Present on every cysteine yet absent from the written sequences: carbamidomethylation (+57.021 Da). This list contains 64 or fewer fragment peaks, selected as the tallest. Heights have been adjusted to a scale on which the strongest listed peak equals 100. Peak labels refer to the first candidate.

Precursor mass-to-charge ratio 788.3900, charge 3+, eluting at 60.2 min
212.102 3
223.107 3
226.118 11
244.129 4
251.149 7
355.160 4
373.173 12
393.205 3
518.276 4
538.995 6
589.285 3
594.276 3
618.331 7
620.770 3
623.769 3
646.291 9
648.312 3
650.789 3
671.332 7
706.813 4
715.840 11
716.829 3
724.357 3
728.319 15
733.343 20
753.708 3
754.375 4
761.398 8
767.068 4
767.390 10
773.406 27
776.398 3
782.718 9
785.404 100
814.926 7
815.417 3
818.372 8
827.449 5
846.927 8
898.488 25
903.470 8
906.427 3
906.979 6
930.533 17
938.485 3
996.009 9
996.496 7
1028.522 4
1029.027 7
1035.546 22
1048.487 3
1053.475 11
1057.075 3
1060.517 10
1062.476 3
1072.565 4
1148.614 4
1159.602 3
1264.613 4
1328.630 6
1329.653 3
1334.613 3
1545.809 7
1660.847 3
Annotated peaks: 589.285 [y(5)], 785.404 [y(7) +PV], 393.205 [y(7)++], 898.488 [y(8) +L], 1035.546 [y(9) +H], 518.276 [y(9)++], 1148.614 [y(10) +L], 1545.809 [y(13) +PNW], 773.406 [y(13)++], 846.927 [y(14)++ +M[Oxidation]], 903.470 [y(15)++ +L], 996.009 [y(17)++ +NA], 1060.517 [y(18)++ +E], 244.129 [b(2) +DK], 373.173 [b(3) +E], 671.332 [b(6) +NAL], 818.372 [b(7) +M[Oxidation]], 1328.630 [b(11)], 733.343 [b(12)++ +H], 814.926 [y(14)-CH4SO++], 1028.522 [y(18)-CH4SO++], 226.118 [b(2)-H2O], 355.160 [b(3)-H2O], 754.375 [b(7)-CH4SO], 782.718 [precursor-NH3+++], 212.102 [int. PN], 251.149 [int. LH], 1029.027 [y(18)-CH4SO++ iso1]
Match: DKENALM[Oxidation]PNWLHLPVGYHGR
P(correct): 0.90
Protein's organism: Homo sapiens; Measured neutral mass: 2362.148 Da; Order taken from the database: D1-K2, N4-A5, P8-W10, P14-V15, G16-R20

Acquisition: Taxon: Homo sapiens. Sample conditions: material: exosomes (extracellular vesicles) from AML blasts; clinical group: acute myeloid leukemia; method: LC-MS/MS, Q Exactive. Protein digestion was performed with trypsin. These are HCD spectra.